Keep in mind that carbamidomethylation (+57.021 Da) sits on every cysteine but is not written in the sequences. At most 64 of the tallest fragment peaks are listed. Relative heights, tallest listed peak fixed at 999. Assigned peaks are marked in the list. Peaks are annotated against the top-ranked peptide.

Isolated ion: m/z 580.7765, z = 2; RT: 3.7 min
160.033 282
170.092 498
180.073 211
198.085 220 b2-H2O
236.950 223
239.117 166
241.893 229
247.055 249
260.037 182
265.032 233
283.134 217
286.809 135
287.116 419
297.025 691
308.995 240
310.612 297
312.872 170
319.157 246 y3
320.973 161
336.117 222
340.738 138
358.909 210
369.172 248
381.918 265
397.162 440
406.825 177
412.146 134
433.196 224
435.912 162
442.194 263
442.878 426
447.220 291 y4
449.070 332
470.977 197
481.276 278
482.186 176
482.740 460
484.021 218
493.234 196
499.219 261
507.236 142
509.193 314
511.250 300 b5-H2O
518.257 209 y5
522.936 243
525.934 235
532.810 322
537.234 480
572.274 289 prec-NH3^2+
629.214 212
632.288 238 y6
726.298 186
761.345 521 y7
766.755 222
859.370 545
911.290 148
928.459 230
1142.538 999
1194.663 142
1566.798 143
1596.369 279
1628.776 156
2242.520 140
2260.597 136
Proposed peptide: QSAIENAQGDK (90%)
Theoretical neutral mass: 1159.5469 Da
Matched intensity: 13%
Bond coverage: 5 of 10
Protein match: Bifunctional short chain isoprenyl diphosphate synthase (ids, Q9HSA8)
Organism: Halobacterium salinarum
Order taken from the database: Q1-I4, G9-K11

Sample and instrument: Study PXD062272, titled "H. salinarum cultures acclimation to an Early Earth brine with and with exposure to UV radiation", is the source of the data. The sample under study is from Halobacterium salinarum NRC-1. Protein cleavage by trypsin. MS instrument: maXis.